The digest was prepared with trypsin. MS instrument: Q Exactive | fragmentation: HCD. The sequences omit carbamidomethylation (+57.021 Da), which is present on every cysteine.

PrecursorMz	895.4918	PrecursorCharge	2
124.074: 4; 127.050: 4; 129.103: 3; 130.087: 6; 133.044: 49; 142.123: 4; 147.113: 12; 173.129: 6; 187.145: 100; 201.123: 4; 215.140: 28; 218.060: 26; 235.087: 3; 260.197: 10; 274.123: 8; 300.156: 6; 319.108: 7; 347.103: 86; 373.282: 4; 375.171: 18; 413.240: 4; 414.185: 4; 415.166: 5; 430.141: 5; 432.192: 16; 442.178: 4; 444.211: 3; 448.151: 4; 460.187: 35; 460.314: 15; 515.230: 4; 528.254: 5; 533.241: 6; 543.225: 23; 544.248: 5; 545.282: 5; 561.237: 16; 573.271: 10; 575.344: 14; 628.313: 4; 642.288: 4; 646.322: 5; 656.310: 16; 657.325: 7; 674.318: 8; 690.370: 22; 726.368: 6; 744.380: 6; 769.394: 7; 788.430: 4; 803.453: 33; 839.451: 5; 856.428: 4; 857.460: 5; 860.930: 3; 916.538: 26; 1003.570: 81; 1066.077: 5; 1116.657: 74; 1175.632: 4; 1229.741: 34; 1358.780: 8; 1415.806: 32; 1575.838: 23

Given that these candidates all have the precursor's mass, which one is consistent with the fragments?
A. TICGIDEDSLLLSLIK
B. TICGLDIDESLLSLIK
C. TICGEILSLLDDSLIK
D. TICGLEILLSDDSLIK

C, TICGEILSLLDDSLIK.

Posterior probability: 0.99
Peak assignments:
187.15  a2
347.10  internal-CGE
1003.57  y9
1116.66  y10
133.04  Imm-C(cam)
460.19  internal-ICGE
1229.74  y11
803.45  y7
1415.81  y13
215.14  b2
218.06  internal-CG
916.54  y8
1575.84  y14
543.23  b5-H2O
690.37  y6
375.17  b3
561.24  b5
656.31  b6-H2O
432.19  b4
460.31  y4
575.34  y5
147.11  y1
260.20  y2
674.32  b6
274.12  internal-IC
1358.78  y12
769.39  b7-H2O
533.24  a5
300.16  internal-GEI
173.13  internal-LS-CO
130.09  y1-NH3
646.32  a6
413.24  internal-GEIL
373.28  y3
201.12  internal-LS
856.43  b8-H2O
414.19  b4-H2O
129.10  y1-H2O